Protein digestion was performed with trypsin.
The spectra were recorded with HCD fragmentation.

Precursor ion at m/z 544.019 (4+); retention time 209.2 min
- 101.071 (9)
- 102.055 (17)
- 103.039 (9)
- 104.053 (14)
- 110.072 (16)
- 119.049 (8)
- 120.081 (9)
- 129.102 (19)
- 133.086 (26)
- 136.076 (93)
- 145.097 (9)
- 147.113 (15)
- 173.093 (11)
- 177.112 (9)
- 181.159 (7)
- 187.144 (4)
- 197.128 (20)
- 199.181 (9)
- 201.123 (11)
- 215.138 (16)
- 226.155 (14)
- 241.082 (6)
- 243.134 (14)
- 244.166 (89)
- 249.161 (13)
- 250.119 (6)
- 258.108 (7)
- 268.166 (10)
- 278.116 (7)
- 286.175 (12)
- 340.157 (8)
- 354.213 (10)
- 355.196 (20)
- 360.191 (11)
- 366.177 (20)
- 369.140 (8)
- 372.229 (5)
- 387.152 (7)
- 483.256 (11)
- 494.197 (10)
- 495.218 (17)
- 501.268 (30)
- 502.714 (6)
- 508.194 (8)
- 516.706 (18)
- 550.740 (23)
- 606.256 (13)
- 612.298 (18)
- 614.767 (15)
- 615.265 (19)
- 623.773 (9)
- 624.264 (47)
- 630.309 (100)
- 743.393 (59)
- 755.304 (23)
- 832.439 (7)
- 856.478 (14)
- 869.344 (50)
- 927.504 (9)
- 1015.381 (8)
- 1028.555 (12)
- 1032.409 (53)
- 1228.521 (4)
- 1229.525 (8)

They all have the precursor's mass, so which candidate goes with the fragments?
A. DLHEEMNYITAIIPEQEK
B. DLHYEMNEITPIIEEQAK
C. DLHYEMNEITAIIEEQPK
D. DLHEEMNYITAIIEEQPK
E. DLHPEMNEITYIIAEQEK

D - DLHEEMNYITAIIEEQPK.

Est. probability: 99%
Interpreted peaks: y5 at 630.309, immonium Y at 136.076, y2 at 244.166, y6 at 743.393, b8 at 1032.409, b7 at 869.344, b5 at 624.264, y4 at 501.268, b6 at 755.304, b3 at 366.177, int IT-H2O at 197.128, y3-NH3 at 355.196, b10-NH3++ at 615.265, y1-H2O at 129.102, b8++ at 516.706, y5-H2O at 612.298, b4 at 495.218, immonium E at 102.055, immonium H at 110.072, int IT at 215.138, y1 at 147.113, b10-H2O++ at 614.767, immonium M at 104.053, int IE at 243.134, y2-H2O at 226.155, y7 at 856.478, b5-H2O at 606.256, y9 at 1028.555, int ITA at 286.175, y4-H2O at 483.256, int TA at 173.093, a2 at 201.123, y3-H2O at 354.213, int ITA-H2O at 268.166, b10++ at 623.773, immonium Q at 101.071, y8 at 927.504, int TA-CO at 145.097, b8-NH3++ at 508.194, b8-NH3 at 1015.381, int EEQ-H2O at 369.140, b10-NH3 at 1229.525, int NY at 278.116, int EEQ at 387.152, int EQ at 258.108, int NY-CO at 250.119, y3 at 372.229, int IT-CO at 187.144, b10-H2O at 1228.521